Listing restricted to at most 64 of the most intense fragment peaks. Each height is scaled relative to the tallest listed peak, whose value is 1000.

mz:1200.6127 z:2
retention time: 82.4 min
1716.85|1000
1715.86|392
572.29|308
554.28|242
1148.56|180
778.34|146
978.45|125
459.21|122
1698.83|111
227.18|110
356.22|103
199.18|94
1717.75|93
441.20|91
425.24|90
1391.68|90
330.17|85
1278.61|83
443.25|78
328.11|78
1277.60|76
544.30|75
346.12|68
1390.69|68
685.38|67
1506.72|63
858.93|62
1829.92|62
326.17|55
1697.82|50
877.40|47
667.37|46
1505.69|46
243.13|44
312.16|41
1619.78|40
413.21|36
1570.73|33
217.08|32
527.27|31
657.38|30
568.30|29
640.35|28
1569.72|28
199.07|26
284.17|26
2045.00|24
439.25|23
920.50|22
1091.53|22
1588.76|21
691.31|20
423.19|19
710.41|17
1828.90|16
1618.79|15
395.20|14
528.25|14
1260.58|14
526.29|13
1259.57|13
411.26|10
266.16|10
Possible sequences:
1. LIESEIPLDIEGLTVSYDEHK (very high, 99%)
Mods: none | Formula: C107H170N24O38 | Monoisotopic mass: 2399.2108 Da | Precursor mass error: +0.0 ppm | Bonds covered: 18 of 20 | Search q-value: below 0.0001 | Organism: Sordaria macrospora | Precursor neutral mass: 2399.211 Da
Peak assignments:
ion	m/z
y15	1715.86
b5	572.29
b5-H2O	554.28
y10	1148.56
y6	778.34
y8	978.45
IESE internal	459.21
y15-NH3	1698.83
b2	227.18
b3	356.22
a2	199.18
b4-H2O	425.24
y12 M+1	1391.68
IES internal	330.17
y11 M+1	1278.61
b4	443.25
ESE-H2O internal	328.11
y11	1277.60
a5	544.30
ESE internal	346.12
y12	1390.69
b6	685.38
PLD internal	326.17
y15-H2O	1697.82
y7	877.40
b6-H2O	667.37
y13	1505.69
IE internal	243.13
IES-H2O internal	312.16
y3	413.21
ES internal	217.08
a6	657.38
PLDIE internal	568.30
ES-H2O internal	199.07
y2	284.17
y18	2045.00
IPLD internal	439.25
y9	1091.53
y5	691.31
y16	1828.90
y14	1618.79
y3-H2O	395.20
y4	528.25
y11-NH3	1260.58
y11-H2O	1259.57
y2-H2O	266.16

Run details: The sample is from Sordaria macrospora. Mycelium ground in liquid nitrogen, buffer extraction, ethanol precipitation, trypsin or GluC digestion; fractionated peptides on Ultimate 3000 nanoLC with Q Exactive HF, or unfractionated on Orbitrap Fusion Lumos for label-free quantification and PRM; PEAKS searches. Conditions of this sample: strain: R19027 (wild type); genotype: wild type; genome: PRJNA391581; material: mycelium; time: 7 days; medium: BMM liquid medium; method: trypsin digestion, pH 8. Proteolytic enzyme: trypsin.